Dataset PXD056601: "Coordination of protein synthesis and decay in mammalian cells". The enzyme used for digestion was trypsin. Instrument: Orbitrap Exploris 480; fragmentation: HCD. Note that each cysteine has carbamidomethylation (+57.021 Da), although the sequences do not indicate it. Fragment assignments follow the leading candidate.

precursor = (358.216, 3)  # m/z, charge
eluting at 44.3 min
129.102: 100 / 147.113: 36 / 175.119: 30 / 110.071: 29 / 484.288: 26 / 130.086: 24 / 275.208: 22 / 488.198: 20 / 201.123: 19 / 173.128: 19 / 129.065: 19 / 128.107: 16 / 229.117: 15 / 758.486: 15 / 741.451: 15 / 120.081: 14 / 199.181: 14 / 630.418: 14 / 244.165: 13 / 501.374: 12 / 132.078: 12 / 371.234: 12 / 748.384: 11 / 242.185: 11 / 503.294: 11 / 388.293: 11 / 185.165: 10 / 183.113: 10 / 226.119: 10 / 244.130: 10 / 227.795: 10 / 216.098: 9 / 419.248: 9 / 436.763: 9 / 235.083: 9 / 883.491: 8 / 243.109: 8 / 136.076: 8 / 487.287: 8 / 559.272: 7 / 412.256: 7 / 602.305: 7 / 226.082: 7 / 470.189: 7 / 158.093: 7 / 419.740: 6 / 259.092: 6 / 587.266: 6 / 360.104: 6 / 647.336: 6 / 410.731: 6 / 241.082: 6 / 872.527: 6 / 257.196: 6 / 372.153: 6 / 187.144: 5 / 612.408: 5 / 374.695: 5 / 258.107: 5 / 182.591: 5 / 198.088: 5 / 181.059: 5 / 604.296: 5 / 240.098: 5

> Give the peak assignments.
129.102 -> y1-H2O | 147.113 -> y1 | 130.086 -> y1-NH3 | 275.208 -> y2 | 201.123 -> b2 | 173.128 -> a2 | 758.486 -> y6 | 741.451 -> y6-NH3 | 630.418 -> y5 | 501.374 -> y4 | 371.234 -> y6-NH3 2+ | 388.293 -> y3 | 183.113 -> b2-H2O | 436.763 -> y7 2+ | 487.287 -> y8 2+ | 872.527 -> y7 | 257.196 -> y2-H2O | 372.153 -> internal NQE | 612.408 -> y5-H2O

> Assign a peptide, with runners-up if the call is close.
{"VTNQELLKK": "99%"}